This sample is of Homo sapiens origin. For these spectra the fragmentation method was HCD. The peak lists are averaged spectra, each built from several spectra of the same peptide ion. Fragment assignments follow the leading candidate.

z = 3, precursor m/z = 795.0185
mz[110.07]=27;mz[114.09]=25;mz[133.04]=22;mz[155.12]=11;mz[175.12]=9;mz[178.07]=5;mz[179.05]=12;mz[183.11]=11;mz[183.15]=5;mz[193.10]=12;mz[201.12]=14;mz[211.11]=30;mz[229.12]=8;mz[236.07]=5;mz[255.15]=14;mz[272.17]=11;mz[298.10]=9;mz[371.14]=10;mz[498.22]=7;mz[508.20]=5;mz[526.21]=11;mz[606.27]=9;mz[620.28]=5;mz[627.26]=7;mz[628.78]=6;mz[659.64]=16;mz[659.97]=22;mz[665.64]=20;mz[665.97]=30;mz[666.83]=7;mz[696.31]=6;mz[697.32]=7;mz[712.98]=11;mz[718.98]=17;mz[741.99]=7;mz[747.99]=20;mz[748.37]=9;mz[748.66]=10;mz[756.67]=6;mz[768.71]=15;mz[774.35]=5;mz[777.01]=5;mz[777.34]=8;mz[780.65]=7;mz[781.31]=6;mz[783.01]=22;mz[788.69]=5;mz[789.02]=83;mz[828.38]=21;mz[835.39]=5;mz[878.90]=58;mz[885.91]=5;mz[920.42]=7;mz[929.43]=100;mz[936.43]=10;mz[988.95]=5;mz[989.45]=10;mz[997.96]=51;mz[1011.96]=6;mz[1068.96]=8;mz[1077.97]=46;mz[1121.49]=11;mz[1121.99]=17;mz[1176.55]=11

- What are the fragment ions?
    175.12 y1 +R
  272.17 y2 +P
  606.27 y5 +SSC(cam)
  1176.55 y10
  666.83 y11++ +R
  828.38 y13++ +C(cam)Y
  878.90 y14++ +T
  929.43 y15++ +T
  997.96 y16++ +H
  665.64 y16+++
  1077.97 y17++ +C(cam)
  718.98 y17+++
  1121.49 y18++ +S
  747.99 y18+++
  229.12 b2 +(ac)-VS
  526.21 b4 +C(cam)H
  627.26 b5 +T
  255.15 y2-NH3
  920.42 y15-H2O++
  988.95 y16-H2O++
  1068.96 y17-H2O++
  211.11 b2-H2O
  371.14 b3-H2O
  508.20 b4-H2O
  114.09 a1
  201.12 a2
  498.22 a4
  789.02 precursor-H2O+++
  298.10 internal C(cam)H
  110.07 immonium H
  133.04 immonium C(cam)
  665.97 y16+++ iso1
  989.45 y16-H2O++ iso1
  1121.99 y18++ iso1

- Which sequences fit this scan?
  (ac)-VSC(cam)HTTC(cam)YRPTC(cam)VISSC(cam)PR (99%)